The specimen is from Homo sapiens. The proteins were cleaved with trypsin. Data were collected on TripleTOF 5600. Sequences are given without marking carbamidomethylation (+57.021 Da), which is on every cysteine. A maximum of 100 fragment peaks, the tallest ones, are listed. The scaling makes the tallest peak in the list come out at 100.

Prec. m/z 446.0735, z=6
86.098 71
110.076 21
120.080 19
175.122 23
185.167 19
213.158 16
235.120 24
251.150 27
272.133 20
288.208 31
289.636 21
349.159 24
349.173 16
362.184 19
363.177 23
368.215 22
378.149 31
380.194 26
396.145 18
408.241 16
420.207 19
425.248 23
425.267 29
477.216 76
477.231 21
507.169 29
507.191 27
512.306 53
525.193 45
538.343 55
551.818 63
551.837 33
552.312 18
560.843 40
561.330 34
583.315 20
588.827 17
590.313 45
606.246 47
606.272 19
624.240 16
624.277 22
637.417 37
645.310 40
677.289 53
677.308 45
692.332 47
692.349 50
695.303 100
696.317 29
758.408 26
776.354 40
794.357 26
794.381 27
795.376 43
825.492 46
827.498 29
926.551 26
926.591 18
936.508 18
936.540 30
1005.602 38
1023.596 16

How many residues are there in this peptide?
A total of 25 residues.

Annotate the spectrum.
imm L/I (86.098), y1 (175.122), internal VL-CO (185.167), internal VL (213.158), internal PH (235.120), internal IH (251.150), y2 (288.208), internal PHN (349.159), internal GAPH (363.177), b3-H2O (378.149), internal NPAP (380.194), b3 (396.145), y3-NH3 (408.241), y3 (425.267), b4-H2O (507.191), y9^2 (512.306), b4 (525.193), y4 (538.343), y10-H2O^2 (551.818), y10-NH3^2 (552.312), y10^2 (560.843), internal PPTSTV (583.315), b5-H2O (606.246), b5 (624.277), y5 (637.417), b19^3 (645.310), b6-H2O (677.289), b13^2 (692.332), b6 (695.303), b6 13C (696.317), b15^2 (776.354), b7 (794.357), b23^3 (795.376), y7 (825.492), y8 (926.551), y9-H2O (1005.602), y9 (1023.596)

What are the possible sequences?
EEHEVAVLGAPHNPAPPTSTVIHIR [0.99]

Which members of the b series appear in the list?
b3, b4, b5, b6, b7, b13, b15, b19 and b23.